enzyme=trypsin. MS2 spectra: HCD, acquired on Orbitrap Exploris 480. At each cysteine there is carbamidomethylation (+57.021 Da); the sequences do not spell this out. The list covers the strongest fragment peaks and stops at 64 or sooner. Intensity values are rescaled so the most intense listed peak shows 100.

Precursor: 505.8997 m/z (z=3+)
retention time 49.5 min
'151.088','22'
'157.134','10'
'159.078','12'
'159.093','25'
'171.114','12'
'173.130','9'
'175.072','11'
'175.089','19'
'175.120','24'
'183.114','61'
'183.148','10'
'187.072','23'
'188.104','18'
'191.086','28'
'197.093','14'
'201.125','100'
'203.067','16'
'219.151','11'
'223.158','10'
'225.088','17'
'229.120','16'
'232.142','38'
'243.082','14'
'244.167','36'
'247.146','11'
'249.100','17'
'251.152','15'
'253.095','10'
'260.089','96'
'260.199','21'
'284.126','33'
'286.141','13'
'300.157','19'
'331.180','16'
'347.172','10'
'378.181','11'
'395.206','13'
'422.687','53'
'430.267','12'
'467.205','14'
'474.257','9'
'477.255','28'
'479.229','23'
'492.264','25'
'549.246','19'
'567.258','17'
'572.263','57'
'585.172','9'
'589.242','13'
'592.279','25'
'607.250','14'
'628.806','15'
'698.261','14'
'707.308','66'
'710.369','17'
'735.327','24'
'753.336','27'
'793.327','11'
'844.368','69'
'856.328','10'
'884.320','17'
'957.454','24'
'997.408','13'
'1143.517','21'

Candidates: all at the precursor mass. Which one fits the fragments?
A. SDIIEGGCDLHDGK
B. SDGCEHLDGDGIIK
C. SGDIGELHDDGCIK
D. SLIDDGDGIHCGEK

Select C (SGDIGELHDDGCIK).

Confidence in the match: high
Fragment assignments:
260.089,b3
260.199,y2
286.141,int GDI
300.157,int IGE
422.687,y7^2
477.255,y4
479.229,y8^2
572.263,y10^2
592.279,y5
628.806,y11^2
707.308,y6
844.368,y7
957.454,y8
1143.517,y10